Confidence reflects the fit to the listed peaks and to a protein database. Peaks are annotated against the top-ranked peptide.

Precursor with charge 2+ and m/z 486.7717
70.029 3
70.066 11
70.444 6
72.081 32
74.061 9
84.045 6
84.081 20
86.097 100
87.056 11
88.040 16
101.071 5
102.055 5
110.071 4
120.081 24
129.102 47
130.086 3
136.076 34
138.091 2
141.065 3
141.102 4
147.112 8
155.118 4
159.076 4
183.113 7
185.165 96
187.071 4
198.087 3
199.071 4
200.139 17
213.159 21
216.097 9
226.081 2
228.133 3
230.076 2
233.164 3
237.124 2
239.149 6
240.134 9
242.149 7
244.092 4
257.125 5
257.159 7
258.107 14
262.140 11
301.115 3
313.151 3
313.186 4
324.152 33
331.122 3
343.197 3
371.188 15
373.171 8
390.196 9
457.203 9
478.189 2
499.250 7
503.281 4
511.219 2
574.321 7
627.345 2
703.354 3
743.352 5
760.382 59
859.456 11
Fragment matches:
262.140 y2
390.196 y3
503.281 y4
574.321 y5
703.354 y6
760.382 y7
859.456 y8
213.159 b2
373.171 y3-NH3
743.352 y7-NH3
185.165 a2
159.076 int(GE-CO)
187.071 int(GE)
242.149 int(LQ)
257.159 int(QK)
258.107 int(GEA)
313.186 int(ALQ)
72.081 Imm-V
84.045 Imm-E-H2O
84.081 Imm-K-NH3
86.097 Imm-L/I
88.040 Imm-D
101.071 Imm-Q
102.055 Imm-E
Candidate peptides:
1. LVGEALQKD (secure)
Calculated monoisotopic mass: 971.5288 Da | Precursor mass error: +0.1 ppm | Backbone bonds with an ion: 7 of 8 | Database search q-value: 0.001 | Protein: Tetratricopeptide repeat-containing protein (SAMN05444388_105333, A0A1M5PDG3) | Cleavage: one end was not made by the enzyme | Residues whose order the peaks leave open: K8-D9

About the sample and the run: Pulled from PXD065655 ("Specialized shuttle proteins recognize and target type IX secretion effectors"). Sample source (organism): Flavobacterium johnsoniae. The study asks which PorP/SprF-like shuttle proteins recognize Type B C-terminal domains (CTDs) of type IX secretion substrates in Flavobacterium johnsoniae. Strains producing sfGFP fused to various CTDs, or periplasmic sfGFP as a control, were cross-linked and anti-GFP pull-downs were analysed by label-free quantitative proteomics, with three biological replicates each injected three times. Cleaved with trypsin. The mass spectrometer used for acquisition was Q Exactive Plus. The software merged each recognised isotope cluster into one peak at charge 1.